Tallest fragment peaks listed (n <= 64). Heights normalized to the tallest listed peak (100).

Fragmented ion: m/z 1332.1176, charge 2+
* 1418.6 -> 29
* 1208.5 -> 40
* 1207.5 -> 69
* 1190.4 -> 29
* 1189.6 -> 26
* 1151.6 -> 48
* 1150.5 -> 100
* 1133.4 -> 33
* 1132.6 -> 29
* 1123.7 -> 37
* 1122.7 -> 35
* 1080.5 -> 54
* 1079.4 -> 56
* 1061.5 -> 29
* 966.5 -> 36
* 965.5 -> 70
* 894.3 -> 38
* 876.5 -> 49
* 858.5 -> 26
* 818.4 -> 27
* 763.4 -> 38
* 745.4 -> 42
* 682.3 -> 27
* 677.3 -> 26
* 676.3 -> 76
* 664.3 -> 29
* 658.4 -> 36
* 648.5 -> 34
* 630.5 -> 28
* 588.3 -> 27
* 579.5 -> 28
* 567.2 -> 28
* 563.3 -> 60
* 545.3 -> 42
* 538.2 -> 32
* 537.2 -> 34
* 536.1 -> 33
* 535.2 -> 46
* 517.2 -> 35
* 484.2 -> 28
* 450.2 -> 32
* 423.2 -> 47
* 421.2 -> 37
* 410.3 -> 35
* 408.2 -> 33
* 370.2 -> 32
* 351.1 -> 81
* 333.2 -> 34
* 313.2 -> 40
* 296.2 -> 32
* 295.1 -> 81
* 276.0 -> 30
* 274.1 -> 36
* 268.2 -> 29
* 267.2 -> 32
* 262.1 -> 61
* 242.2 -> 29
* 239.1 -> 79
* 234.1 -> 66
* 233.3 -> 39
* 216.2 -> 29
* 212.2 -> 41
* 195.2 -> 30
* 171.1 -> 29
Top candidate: HTGPGILSMANAGPNTNGSQFFIC[+57.0215]TA, probability 99%
Matched intensity: 43%
Bond coverage: 12 of 25
Species: Homo sapiens
Observed mass: 2662.221 Da
Fragment assignments: 239.1 b2 | 351.1 y3 | 450.2 b5 | 545.3 b6-H2O | 563.3 b6 | 658.4 b7-H2O | 676.3 b7 | 677.3 b7 M+1 | 745.4 b8-H2O | 763.4 b8 | 876.5 b9-H2O | 894.3 b9 | 965.5 b10 | 966.5 b10 M+1 | 1061.5 b11-H2O | 1079.4 b11 | 1132.6 b12-H2O | 1150.5 b12 | 1151.6 b12 M+1 | 1189.6 b13-H2O | 1207.5 b13 | 1208.5 b13 M+1 | 1418.6 b15

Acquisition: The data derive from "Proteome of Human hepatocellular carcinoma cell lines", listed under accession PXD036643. The sample comes from Homo sapiens. Conditions of this sample: run type: fraction series; strain: HCCLM3; material: cultured cells; health: hepatocellular carcinoma; medium: DMEM with 10% fetal bovine serum; extract: whole-cell lysate tryptic peptides, high-pH reversed-phase fractionated; fraction: 1. Protease for the digest: trypsin. Tandem mass spectra were obtained on Q Exactive HF by means of HCD fragmentation. Low-resolution MS/MS; allow 0.5 m/z on fragment masses.